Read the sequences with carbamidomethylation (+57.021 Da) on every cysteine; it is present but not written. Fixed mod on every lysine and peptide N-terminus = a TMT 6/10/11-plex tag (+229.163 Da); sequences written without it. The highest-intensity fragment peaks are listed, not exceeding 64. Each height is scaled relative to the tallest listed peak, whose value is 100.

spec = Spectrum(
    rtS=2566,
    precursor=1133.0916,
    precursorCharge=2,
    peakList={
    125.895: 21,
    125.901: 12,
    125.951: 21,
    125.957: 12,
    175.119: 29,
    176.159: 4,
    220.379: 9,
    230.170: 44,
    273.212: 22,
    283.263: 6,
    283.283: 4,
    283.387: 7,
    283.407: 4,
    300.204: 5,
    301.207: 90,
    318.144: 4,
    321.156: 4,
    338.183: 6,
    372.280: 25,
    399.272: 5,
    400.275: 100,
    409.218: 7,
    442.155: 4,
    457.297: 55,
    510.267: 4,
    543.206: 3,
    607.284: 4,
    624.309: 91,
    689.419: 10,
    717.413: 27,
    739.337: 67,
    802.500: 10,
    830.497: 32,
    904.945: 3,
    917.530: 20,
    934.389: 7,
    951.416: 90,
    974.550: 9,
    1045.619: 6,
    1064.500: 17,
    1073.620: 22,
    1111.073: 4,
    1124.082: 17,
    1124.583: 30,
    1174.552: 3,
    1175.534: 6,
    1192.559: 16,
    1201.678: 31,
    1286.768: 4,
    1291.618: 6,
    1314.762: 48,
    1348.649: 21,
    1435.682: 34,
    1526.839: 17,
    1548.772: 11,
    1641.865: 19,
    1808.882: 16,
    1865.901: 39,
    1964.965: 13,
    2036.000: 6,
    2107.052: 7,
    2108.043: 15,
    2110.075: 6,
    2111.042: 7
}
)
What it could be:
#1 AVGPYLSGVQIPDDNTAYR (99%)
Share of listed intensity explained: 88%
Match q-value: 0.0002
Precursor neutral mass: 2264.169 Da
Peak labels: 175.119 y(1), 230.170 cleaved tag, 273.212 a(1), 301.207 b(1), 318.144 GPY internal, 321.156 y(2)-NH3, 338.183 y(2), 372.280 a(2), 400.275 b(2), 409.218 y(3), 442.155 PDDN internal, 457.297 b(3), 510.267 y(4), 543.206 PDDNT internal, 607.284 y(5)-NH3, 624.309 y(5), 689.419 a(5), 717.413 b(5), 739.337 y(6), 802.500 a(6), 830.497 b(6), 904.945 y(16) 2+, 917.530 b(7), 934.389 y(8)-NH3, 951.416 y(8), 974.550 b(8), 1045.619 a(9), 1064.500 y(9), 1073.620 b(9), 1124.082 p-H2O 2+, 1124.583 p-NH3 2+, 1174.552 y(10)-H2O, 1175.534 y(10)-NH3, 1192.559 y(10), 1201.678 b(10), 1286.768 a(11), 1291.618 y(11), 1314.762 b(11), 1348.649 y(12), 1435.682 y(13), 1526.839 b(13), 1548.772 y(14), 1641.865 b(14), 1808.882 y(16), 1865.901 y(17), 1964.965 y(18)

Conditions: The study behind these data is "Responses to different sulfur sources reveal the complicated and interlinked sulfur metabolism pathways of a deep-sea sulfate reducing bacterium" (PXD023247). The biological material was derived from Oceanidesulfovibrio marinus. Digested with trypsin. Acquisition details: instrument Q Exactive Plus, fragmentation HCD.